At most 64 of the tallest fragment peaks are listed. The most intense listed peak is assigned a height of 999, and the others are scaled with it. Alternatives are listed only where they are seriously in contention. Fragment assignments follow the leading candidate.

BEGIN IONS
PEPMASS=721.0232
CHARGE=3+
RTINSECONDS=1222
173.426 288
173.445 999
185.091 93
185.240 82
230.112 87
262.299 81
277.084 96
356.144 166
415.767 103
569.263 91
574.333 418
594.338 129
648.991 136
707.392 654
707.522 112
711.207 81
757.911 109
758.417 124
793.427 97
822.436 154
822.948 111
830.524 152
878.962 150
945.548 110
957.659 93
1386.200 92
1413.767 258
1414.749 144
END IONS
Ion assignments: 574.333 y6, 830.524 y8 +KK, 415.767 y8++, 945.548 y9 +D, 594.338 y11++ +EL, 1413.767 y13 +PE, 707.392 y13++, 757.911 y14++ +T, 793.427 y15++ +A, 878.962 y17++ +NG, 277.084 b2 +M[Oxidation]E, 230.112 int. GAT, 356.144 int. PEE, 758.417 y14++ isotope
ID: M[Oxidation]EQNGATPEELDKKGTGALR - 90%
Mods: oxidation on M1
Theoretical neutral mass: 2160.0481 Da
Precursor mass error: -0.2 ppm
Bond coverage: 9 of 19
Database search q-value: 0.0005
Neutral mass: 2160.048 Da
Residues the ladder does not order: M1-E2, N4-G5, P8-E9, E10-L11, G15-R20

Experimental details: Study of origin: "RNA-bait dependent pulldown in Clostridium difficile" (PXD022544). Material from Clostridioides difficile 630 was analysed. Experimental condition: strain: 630; material: cell lysate; extract: RNA-bait pull-down eluate (streptavidin beads). Protein digestion was performed with trypsin. Run on Orbitrap Fusion, fragmented with HCD.